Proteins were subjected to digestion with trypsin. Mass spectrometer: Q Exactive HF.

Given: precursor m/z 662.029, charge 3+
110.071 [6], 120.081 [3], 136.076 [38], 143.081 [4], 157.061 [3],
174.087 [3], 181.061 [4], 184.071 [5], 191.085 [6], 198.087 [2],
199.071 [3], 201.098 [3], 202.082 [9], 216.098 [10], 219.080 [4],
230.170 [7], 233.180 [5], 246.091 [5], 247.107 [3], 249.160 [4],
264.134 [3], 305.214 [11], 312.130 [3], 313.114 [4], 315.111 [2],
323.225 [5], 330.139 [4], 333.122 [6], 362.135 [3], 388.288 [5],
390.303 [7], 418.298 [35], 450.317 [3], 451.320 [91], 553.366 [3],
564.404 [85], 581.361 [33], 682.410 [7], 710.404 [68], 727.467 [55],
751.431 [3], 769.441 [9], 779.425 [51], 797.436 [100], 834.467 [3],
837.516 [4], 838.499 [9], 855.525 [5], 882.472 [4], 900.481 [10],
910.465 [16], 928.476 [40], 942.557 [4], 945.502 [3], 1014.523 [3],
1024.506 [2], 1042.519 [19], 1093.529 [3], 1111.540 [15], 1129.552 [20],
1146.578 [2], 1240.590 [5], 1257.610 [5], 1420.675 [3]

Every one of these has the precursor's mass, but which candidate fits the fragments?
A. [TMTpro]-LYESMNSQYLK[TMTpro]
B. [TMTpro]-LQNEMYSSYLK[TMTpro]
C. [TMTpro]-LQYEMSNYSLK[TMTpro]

Choice A ([TMTpro]-LYESMNSQYLK[TMTpro]). b and y ions matched: 14 for A, 6 for B and 4 for C.

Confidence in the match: 99%
What each peak is: 451.320 [y1] | 564.404 [y2] | 727.467 [y3] | 855.525 [y4] | 942.557 [y5] | 418.298 [b1] | 581.361 [b2] | 710.404 [b3] | 797.436 [b4] | 928.476 [b5] | 1042.519 [b6] | 1129.552 [b7] | 1257.610 [b8] | 1420.675 [b9] | 837.516 [y4-H2O] | 838.499 [y4-NH3] | 779.425 [b4-H2O] | 910.465 [b5-H2O] | 1024.506 [b6-H2O] | 1111.540 [b7-H2O] | 1240.590 [b8-NH3] | 390.303 [a1] | 553.366 [a2] | 682.410 [a3] | 769.441 [a4] | 900.481 [a5] | 1014.523 [a6] | 174.087 [int NS-CO] | 184.071 [int NS-H2O] | 191.085 [int SM-CO] | 198.087 [int SQ-H2O] | 202.082 [int NS] | 216.098 [int SQ] | 219.080 [int SM] | 246.091 [int MN] | 312.130 [int NSQ-H2O] | 315.111 [int SMN-H2O] | 330.139 [int NSQ] | 333.122 [int SMN] | 136.076 [Imm-Y] | 305.214 [intact tag]